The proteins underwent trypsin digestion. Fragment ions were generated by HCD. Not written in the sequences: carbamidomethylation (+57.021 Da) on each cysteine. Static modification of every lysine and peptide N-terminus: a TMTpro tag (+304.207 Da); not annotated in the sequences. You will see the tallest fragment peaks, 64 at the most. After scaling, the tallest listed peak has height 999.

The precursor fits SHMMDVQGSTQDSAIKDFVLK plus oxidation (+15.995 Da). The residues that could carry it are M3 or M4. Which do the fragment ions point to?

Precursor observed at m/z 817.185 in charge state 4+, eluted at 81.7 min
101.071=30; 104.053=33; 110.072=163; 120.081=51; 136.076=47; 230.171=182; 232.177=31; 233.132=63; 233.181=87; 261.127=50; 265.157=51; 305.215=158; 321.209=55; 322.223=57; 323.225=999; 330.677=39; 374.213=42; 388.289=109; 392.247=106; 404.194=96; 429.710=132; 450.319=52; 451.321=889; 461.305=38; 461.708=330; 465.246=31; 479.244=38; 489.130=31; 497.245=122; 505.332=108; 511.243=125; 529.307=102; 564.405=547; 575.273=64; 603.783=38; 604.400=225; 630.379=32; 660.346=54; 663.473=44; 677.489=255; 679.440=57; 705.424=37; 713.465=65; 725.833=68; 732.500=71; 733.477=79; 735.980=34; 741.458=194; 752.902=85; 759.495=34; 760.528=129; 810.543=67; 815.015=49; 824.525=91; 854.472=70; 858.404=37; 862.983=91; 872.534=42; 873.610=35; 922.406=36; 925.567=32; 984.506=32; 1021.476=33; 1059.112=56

The answer is M4, corresponding to SHMM[Oxidation]DVQGSTQDSAIKDFVLK. Compatible with b3^2+ at 330.677 and b3 at 660.346: M4. Not compatible: M3.

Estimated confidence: good
What each peak is: 101.071 = imm. Q, 104.053 = imm. M, 110.072 = imm. H, 120.081 = imm. F, 265.157 = b2^2+, 305.215 = tag ion, 330.677 = b3^2+, 392.247 = b1, 404.194 = b4^2+, 451.321 = y1, 461.708 = b5^2+, 511.243 = b6^2+, 529.307 = b2, 564.405 = y2, 575.273 = b7^2+, 603.783 = b8^2+, 660.346 = b3, 663.473 = y3, 679.440 = y6^2+, 735.980 = y7^2+, 810.543 = y4, 815.015 = y9^2+, 872.534 = y10^2+, 922.406 = b5, 925.567 = y5, 1021.476 = b6, 1059.112 = y14^2+